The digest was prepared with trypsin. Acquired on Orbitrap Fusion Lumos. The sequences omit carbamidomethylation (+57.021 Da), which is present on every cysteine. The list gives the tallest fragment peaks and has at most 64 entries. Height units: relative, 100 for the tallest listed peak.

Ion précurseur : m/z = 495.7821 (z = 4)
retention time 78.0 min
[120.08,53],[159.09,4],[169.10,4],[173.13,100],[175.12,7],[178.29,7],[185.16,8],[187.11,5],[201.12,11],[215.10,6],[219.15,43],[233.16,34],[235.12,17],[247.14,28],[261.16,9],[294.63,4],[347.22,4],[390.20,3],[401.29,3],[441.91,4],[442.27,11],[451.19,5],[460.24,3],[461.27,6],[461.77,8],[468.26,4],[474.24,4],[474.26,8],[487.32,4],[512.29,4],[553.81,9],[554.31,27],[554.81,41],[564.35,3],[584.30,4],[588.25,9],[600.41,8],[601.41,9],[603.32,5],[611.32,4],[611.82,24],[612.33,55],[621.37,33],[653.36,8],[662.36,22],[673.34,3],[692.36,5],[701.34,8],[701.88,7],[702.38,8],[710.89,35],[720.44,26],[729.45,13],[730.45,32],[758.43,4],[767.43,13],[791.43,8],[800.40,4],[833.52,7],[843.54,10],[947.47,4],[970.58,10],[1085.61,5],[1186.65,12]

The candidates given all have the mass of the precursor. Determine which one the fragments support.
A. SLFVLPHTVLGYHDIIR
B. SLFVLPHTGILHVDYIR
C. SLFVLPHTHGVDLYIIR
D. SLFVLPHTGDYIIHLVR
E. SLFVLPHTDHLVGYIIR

The peptide is SLFVLPHTDHLVGYIIR (E).

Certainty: 99%
Peaks accounted for: 173.13 = a(2); 120.08 = F immonium; 219.15 = internal FV-CO; 710.89 = y(12)²⁺; 233.16 = internal LF-CO; 621.37 = y(5); 247.14 = internal FV; 720.44 = y(6); 662.36 = y(11)²⁺; 235.12 = internal PH; 767.43 = y(13)²⁺; 1186.65 = y(10); 201.12 = b(2); 970.58 = y(8); 261.16 = internal LF; 588.25 = internal PHTDH; 474.26 = y(12)³⁺; 702.38 = y(12)-H2O²⁺ M+1; 701.34 = internal PHTDHL; 653.36 = y(11)-H2O²⁺; 175.12 = y(1); 701.88 = y(12)-H2O²⁺; 833.52 = y(7); 1085.61 = y(9); 451.19 = internal PHTD; 441.91 = y(11)³⁺; 758.43 = y(13)-H2O²⁺; 401.29 = y(3); 564.35 = y(4)